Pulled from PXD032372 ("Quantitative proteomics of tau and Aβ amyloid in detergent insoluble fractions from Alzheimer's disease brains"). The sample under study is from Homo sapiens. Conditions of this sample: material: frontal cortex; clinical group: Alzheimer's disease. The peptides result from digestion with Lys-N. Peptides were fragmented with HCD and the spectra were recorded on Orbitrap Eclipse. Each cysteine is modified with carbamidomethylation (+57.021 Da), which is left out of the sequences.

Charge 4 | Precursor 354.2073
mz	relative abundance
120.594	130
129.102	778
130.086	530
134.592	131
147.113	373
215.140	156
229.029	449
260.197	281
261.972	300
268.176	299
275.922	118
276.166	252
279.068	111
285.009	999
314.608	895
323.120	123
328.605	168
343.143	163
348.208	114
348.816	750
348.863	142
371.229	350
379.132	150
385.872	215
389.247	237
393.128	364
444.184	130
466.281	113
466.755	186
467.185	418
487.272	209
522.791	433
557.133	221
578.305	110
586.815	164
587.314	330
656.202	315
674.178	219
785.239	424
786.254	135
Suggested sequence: KIQASFRGHITR - high, 90%
Mods: none | Elemental formula: C62H104N22O16 | Matched intensity: 13% | Bond coverage: 5 of 11 | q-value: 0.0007 | Species: Homo sapiens | Order not fixed by the main ion series: K1-I2, S5-H9, T11-R12
Matched peaks: y2 +TR = 276.17; y3 +I = 389.25; y8^2 = 487.27; y9^2 +A = 522.79; y9^3 = 348.86; y10^2 +Q = 586.82; y10-17^2 = 578.31